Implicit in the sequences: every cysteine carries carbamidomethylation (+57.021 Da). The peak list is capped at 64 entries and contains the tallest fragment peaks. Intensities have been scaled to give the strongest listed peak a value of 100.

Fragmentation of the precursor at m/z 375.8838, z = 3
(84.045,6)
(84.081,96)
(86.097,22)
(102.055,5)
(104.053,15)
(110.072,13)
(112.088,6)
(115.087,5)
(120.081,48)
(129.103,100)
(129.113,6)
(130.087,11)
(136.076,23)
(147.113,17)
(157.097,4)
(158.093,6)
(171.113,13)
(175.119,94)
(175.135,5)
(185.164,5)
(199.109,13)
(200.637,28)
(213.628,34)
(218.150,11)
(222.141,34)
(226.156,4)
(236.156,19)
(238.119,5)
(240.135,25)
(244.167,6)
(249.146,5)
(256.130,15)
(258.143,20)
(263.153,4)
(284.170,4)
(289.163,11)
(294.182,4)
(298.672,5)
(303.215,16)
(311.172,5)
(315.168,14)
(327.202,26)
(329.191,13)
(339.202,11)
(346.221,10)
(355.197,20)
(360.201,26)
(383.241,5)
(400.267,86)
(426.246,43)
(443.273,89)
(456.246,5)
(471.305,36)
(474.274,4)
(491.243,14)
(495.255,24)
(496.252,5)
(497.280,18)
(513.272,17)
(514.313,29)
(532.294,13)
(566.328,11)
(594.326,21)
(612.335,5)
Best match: EKPTGVAPK(+43.01)R
P(correct): 90%
PTMs: carbamylation on K9; Share of listed intensity explained: 62%; Backbone bonds with an ion: 8 of 9; Source protein: EF-hand domain-containing protein (DPMN_051188, A0A9D4CHF6); Position in protein: 163-172
Labelled peaks:
E-H2O immonium 84.045
K-NH3 immonium 84.081
a1 102.055
R-NH3 immonium 112.088
int GV-CO 129.103
R immonium 129.113
int GV 157.097
y1-NH3 158.093
int VA 171.113
y1 175.119
int PT 199.109
y3-NH3 2+ 213.628
y3 2+ 222.141
int KP 226.156
int PTG-H2O 238.119
b2-H2O 240.135
y4-NH3 2+ 249.146
int PTG 256.130
b2 258.143
a3 327.202
y2-NH3 329.191
y2 346.221
b3 355.197
y3-NH3 426.246
y3 443.273
b4 456.246
b5-H2O 495.255
y4-NH3 497.280
b5 513.272
y4 514.313
b6-H2O 594.326
b6 612.335

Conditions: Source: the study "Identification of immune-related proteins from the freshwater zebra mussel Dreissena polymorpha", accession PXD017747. organism=Dreissena polymorpha. Proteins were subjected to digestion with trypsin. Instrument = Q Exactive HF.